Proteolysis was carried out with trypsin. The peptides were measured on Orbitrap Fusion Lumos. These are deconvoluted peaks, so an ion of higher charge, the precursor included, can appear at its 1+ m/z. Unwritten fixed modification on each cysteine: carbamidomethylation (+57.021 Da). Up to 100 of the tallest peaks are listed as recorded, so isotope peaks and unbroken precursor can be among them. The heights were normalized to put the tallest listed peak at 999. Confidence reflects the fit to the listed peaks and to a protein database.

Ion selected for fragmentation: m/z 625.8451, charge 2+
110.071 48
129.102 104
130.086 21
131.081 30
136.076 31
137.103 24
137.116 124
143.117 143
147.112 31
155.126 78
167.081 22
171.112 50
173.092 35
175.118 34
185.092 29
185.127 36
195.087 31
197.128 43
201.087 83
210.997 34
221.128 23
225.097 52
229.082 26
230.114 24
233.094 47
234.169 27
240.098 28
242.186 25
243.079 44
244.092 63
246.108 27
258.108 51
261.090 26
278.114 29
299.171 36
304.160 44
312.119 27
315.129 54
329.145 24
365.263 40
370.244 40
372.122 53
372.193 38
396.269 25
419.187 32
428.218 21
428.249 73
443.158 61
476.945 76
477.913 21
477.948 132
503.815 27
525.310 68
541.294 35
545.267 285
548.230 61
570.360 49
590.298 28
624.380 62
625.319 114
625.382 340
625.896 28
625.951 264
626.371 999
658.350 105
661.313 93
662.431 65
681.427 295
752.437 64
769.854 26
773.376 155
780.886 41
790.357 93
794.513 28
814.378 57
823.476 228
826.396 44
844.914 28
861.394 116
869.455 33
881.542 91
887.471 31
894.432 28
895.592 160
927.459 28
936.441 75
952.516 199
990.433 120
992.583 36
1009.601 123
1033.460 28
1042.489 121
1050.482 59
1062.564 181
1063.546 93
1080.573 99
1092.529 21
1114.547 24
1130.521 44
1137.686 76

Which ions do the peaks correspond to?
y1 +K(+8.01): 155.13
y3 +LQ: 396.27
y4 +E: 525.31
y6 +QV: 752.44
y7 +A: 823.48
y8 +E: 952.52
y9 +Q: 1080.57
b2 +GI: 171.11
b3 +Q: 299.17
b4 +E: 428.22
y1-H2O: 137.12
y9-H2O: 1062.56
y9-NH3: 1063.55
a2: 143.12
int(QEA): 329.15

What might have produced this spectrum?
  GIQEAQVELQK(+8.01) (0.99)

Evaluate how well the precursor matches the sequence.
Compared with the calculated m/z (625.8452), the error amounts to -0.1 ppm.

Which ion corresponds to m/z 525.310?
Identity of m/z 525.310: y4 - the last 4 residues (ELQK), charge 1+.

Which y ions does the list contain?
y1, y3, y4, y6, y7, y8 and y9.